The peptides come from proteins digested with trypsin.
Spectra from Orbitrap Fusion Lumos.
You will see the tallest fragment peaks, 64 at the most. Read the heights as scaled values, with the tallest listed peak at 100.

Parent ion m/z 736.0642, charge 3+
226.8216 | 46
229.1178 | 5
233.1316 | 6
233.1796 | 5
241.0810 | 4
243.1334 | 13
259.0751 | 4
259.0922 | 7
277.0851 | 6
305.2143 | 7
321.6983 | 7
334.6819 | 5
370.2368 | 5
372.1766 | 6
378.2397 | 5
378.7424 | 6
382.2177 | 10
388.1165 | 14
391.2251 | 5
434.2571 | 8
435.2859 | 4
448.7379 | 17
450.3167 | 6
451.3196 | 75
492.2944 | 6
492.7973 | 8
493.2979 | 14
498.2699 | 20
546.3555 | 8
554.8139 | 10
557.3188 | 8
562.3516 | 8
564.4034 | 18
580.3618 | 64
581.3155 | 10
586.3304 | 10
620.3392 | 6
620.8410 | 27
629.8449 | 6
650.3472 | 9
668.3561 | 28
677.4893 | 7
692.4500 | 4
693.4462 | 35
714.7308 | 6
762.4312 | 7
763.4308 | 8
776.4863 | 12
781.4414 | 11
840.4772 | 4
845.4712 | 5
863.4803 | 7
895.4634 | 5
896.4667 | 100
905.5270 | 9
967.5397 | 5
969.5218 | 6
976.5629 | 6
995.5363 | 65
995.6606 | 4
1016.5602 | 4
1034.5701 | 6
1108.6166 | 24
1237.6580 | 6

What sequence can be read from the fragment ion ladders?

From precursor m/z 736.0642 and charge 3+, the neutral mass comes to 2205.171 Da.

Stepping through the y ions from the C-terminus, beginning from water plus a proton (19.018):
y1 451.3196: +432.3018 = K(+304.21)
y2 580.3618: +129.0422 = E
y3 693.4462: +113.0844 = L/I
y4 840.4772: +147.0310 = M(+15.99)
y5 969.5218: +129.0446 = E
The whole peptide (MH+) lies 1236.66 above the last y ion, matching an unresolved gap

b series, read from the N-terminus, beginning at a proton (1.007):
b1 434.2571: +433.2498 = E with the terminal +304.21
b3 668.3561: +234.0990 = perhaps A + Y, or F + S, or H + P (order unknown)
b4 781.4414: +113.0853 = L/I
b5 896.4667: +115.0253 = D
b6 995.5363: +99.0696 = V
b7 1108.6166: +113.0803 = L/I
b8 1237.6580: +129.0414 = E

These steps get as far as (+304.21)-E(234.0990 Da)LDVLEEM(+15.99)LEK(+304.21), leaving the gaps open. L = Leu or Ile.

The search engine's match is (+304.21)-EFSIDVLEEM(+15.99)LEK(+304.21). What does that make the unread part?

234.0990 = FS (calculated 234.100)
The whole peptide comes to 2205.174 Da, against 2205.171 measured.

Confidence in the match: very high
Peak annotations:
- 229.1178: ID internal
- 241.0810: EE-H2O internal
- 243.1334: LE internal
- 259.0751: EM(+15.99)-H2O internal
- 259.0922: EE internal
- 277.0851: EM(+15.99) internal
- 305.2143: whole tag
- 372.1766: LEE internal
- 434.2571: b1
- 451.3196: y1
- 562.3516: y2-H2O
- 580.3618: y2
- 650.3472: b3-H2O
- 668.3561: b3
- 693.4462: y3
- 714.7308: precursor-CH4SO(3+)
- 763.4308: b4-H2O
- 776.4863: y4-CH4SO
- 781.4414: b4
- 840.4772: y4
- 896.4667: b5
- 905.5270: y5-CH4SO
- 967.5397: a6
- 969.5218: y5
- 995.5363: b6
- 1034.5701: y6-CH4SO
- 1108.6166: b7
- 1237.6580: b8